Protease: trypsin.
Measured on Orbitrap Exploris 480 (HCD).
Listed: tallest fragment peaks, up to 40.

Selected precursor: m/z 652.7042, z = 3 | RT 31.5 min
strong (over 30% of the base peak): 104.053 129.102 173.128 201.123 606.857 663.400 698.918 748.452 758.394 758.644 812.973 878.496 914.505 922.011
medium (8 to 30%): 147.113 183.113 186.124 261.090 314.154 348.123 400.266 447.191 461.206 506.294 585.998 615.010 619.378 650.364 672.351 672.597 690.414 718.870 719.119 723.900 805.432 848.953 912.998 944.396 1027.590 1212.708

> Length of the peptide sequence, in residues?
Length: 19 residues.

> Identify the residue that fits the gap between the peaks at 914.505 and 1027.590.
The residue mass of leucine or isoleucine (L/I) is 113.084, which matches the gap of 113.085.

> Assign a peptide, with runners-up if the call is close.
{"ISMEVALGKISHAISSGKK": "99%"}

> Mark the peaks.
y18 2+	922.011
y14 2+	698.918
y15 2+	748.452
y17 2+	878.496
b2	201.123
y16 2+	812.973
y12 2+	606.857
y13 2+	663.400
y9	914.505
y1-H2O	129.102
immonium M	104.053
a2	173.128
y7	690.414
y10	1027.590
internal-SME	348.123
y12	1212.708
y5	506.294
internal-ME	261.090
b3-H2O	314.154
y17 3+	585.998
internal-GK	186.124
b4	461.206
y6	619.378
y1	147.113
internal-SMEV	447.191
y18 3+	615.010
y18-H2O 2+	912.998
b2-H2O	183.113